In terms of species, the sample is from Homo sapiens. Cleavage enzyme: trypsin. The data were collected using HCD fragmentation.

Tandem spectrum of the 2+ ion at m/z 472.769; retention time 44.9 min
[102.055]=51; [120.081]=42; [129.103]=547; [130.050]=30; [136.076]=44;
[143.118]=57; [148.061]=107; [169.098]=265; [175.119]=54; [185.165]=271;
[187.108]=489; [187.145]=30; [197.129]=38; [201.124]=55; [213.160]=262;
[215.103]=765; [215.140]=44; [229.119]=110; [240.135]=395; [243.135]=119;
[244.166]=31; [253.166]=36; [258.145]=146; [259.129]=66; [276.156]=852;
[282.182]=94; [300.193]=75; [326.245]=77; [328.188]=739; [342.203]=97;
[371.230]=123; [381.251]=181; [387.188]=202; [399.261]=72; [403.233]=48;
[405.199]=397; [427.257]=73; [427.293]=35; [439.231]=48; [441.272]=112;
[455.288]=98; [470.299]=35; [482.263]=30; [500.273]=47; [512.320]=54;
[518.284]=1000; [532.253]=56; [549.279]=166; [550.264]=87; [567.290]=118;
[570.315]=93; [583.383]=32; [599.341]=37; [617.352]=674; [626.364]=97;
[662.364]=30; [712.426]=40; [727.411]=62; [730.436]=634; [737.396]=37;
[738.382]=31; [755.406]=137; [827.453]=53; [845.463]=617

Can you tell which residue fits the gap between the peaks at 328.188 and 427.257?
The spacing of 99.069 matches valine (V), whose residue mass is 99.068.

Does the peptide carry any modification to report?
No.

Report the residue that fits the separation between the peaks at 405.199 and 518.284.
Between the peaks lies a gap of 113.085, matching leucine or isoleucine (L/I), for which the residue mass is 113.084.

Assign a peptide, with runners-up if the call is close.
VDLVLEKE
Estimated confidence: near certain

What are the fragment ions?
Imm-E = 102.06, y1-H2O = 130.05, y1 = 148.06, int. LV-CO = 185.17, a2 = 187.11, int. DL-CO = 201.12, int. LV = 213.16, b2 = 215.10, int. LE-CO = 215.14, int. DL = 229.12, int. LE = 243.14, y2-H2O = 258.15, y2-NH3 = 259.13, y2 = 276.16, a3 = 300.19, int. LVL = 326.25, b3 = 328.19, int. VLE = 342.20, int. LEK = 371.23, y3-H2O = 387.19, a4 = 399.26, y3 = 405.20, b4 = 427.26, int. DLVL = 441.27, int. LVLE = 455.29, int. VLEK = 470.30, y4-H2O = 500.27, y4 = 518.28, y5-H2O = 599.34, y5 = 617.35, y6-H2O = 712.43, y6 = 730.44, y7-H2O = 827.45, y7 = 845.46